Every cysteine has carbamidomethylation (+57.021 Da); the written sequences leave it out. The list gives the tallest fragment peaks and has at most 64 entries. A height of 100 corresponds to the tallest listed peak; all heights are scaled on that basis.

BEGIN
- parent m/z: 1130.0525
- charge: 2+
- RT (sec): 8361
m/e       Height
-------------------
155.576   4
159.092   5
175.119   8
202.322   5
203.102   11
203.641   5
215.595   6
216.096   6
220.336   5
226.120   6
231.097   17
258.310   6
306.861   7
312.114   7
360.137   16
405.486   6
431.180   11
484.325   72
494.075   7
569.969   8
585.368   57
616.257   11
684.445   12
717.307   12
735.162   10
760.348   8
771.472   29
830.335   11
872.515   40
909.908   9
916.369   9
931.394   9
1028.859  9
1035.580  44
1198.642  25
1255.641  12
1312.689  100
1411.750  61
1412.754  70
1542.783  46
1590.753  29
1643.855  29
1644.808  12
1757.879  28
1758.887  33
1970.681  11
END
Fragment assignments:
| m/z | ion |
|---|---|
| 175.12 | y1 +R |
| 484.33 | y4 +PVL |
| 585.37 | y5 +T |
| 684.45 | y6 +V |
| 771.47 | y7 +S |
| 872.52 | y8 +T |
| 1035.58 | y9 +Y |
| 1198.64 | y10 +Y |
| 1312.69 | y11 +N |
| 1411.75 | y12 +V |
| 1542.78 | y13 +M |
| 1643.86 | y14 +T |
| 1757.88 | y15 +N |
| 231.10 | b2 +TE |
| 360.14 | b3 +E |
| 431.18 | b4 +A |
| 616.26 | b6 +AN |
| 717.31 | b7 +T |
| 830.34 | b8-H2O |
| 203.10 | a2 |
| 216.10 | internal NT |
| 1412.75 | y12 M+1 |
| 1758.89 | y15 M+1 |
Hits: {"TEEAANTMVNYYTSVTPVLR": "99%"}
Modified residues: none | Chemical formula: C98H155N25O34S | Theoretical neutral mass: 2258.0889 Da | Explained intensity: 80% | Cleavages seen: 16 of 19 | Protein: Polypyrimidine tract-binding protein 1 (PTBP1, P26599) | Organism: Homo sapiens | Precursor neutral mass: 2258.090 Da | Stretches of unproven order: T1-E2, P17-L19

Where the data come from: The sample comes from Homo sapiens. Experimental condition: strain: K562; treatment: none (nuclear proteome); extract: nuclear extract, FASP digest; method: label-free, SAX fractionation; fraction: SAX pH 4. Precursors were fragmented using HCD.